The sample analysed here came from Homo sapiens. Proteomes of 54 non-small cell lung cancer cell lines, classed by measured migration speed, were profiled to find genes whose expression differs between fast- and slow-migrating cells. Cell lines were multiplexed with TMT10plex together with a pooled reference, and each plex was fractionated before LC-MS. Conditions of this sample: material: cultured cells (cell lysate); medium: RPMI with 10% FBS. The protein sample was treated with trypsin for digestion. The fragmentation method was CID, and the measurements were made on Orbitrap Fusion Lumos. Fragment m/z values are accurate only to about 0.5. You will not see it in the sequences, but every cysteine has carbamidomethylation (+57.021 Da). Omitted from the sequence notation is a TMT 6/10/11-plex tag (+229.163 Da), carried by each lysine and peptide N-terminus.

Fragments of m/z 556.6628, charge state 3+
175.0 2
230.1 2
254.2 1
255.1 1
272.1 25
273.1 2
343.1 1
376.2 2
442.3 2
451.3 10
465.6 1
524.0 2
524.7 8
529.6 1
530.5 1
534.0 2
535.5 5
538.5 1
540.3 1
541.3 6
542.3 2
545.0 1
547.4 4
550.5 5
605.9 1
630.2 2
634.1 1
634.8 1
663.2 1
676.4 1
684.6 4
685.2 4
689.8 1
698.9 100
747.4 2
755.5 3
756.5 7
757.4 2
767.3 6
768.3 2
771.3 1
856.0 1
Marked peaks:
175.0 → y1 +R
272.1 → y2 +P
451.3 → y8++
541.3 → b3 +LVV
767.3 → b5 +PE
698.9 → b11++
542.3 → b3 iso1
768.3 → b5 iso1
Top candidate: LVVPELSSRGEPR (secure)
Elemental formula: C70[13C]4H127N20[15N]O22 | Calculated mass: 1666.9569 Da | Mass error: +5.8 ppm | Explained intensity: 66% | Protein: Coiled-coil domain-containing protein 22 (CCDC22, O60826) | Precursor neutral mass: 1666.967 Da